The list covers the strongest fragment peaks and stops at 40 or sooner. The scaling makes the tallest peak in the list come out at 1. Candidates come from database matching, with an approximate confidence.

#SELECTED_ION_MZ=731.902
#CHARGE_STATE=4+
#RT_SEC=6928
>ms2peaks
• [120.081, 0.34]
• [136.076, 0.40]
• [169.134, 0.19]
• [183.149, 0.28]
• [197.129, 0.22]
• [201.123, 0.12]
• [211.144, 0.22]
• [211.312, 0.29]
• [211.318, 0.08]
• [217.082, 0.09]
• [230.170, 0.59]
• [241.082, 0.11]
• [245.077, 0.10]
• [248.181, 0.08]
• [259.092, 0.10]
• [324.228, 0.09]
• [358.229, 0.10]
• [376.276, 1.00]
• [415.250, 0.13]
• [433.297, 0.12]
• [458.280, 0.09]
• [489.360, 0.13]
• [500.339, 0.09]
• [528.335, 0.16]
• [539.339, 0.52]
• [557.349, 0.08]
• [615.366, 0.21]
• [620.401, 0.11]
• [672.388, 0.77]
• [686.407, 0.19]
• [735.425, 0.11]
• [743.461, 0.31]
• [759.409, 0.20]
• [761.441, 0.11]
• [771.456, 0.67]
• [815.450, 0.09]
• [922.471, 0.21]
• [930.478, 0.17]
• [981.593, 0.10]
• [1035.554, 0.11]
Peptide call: [TMT6plex]-QGLSGVPILSEEELSLLDEFYK[TMT6plex] - 99%
Modifications: a TMT 6/10/11-plex tag on the N-terminus and a TMT 6/10/11-plex tag on K22
Formula: C128[13C]8H216N26[15N]2O42
Monoisotopic mass: 2923.5836 Da
Matched intensity: 81%
Bonds covered: 12 of 21
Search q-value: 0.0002
Measured neutral mass: 2923.579 Da
Order not shown by the fragments: P7-I8, L9-L17
Annotation: [(376.276, "y1+"), (539.339, "y2+"), (686.407, "y3+"), (815.450, "y4+"), (930.478, "y5+"), (358.229, "b1+"), (415.250, "b2+"), (528.335, "b3+"), (615.366, "b4+"), (672.388, "b5+"), (771.456, "b6+"), (981.593, "b8+"), (500.339, "a3+"), (743.461, "a6+"), (169.134, "internal VP-CO"), (183.149, "internal PI-CO"), (197.129, "internal VP"), (201.123, "internal LS"), (211.144, "internal PI"), (217.082, "internal SE"), (241.082, "internal EE-H2O"), (245.077, "internal DE"), (259.092, "internal EE"), (324.228, "internal PIL"), (120.081, "imm. F"), (136.076, "imm. Y"), (230.170, "tag ion")]

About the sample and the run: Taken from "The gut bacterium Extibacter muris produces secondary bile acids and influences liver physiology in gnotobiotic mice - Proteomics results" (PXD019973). The sample was sourced from Mus musculus. Experimental condition: material: liver. Digestion: trypsin. MS/MS acquired on Q Exactive HF.